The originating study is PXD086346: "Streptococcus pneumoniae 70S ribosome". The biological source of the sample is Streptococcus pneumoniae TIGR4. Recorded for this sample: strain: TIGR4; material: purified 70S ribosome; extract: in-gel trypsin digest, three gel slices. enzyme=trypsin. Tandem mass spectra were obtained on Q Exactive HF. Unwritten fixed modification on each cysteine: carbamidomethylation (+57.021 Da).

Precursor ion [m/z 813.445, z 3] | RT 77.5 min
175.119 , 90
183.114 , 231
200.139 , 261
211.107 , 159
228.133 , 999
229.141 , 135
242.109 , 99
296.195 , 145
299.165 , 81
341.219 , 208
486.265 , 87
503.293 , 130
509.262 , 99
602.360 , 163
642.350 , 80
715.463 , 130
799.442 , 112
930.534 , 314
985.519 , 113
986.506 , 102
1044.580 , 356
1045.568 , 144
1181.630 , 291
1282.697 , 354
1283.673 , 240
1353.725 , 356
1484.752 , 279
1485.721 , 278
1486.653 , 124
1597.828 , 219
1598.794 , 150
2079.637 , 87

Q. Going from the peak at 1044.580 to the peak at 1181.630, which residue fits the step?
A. It works out to 137.050, which fits histidine (H) (residue mass 137.059).

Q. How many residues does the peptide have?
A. The peptide is 22 residues long.

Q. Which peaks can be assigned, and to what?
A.
ion	m/z
y1	175.119
y4	503.293
y5	602.360
y8	930.534
y9	1044.580
y10	1181.630
y11	1282.697
y12	1353.725
y13	1484.752
y14	1597.828
y14^2	799.442
y18^2	985.519
b2	228.133
b3	341.219
y4-17	486.265
b2-17	211.107
b5-17	509.262
a2	200.139

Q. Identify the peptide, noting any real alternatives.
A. INLQGTTILMATHNSQIVNTLR
Reliability: 99%
Competing matches: none

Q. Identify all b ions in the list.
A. b2 and b3.

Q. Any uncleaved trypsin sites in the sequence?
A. None present.

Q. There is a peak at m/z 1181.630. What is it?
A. The peak at m/z 1181.630 comes from y10, that is, the last 10 residues (HNSQIVNTLR), charge 1+.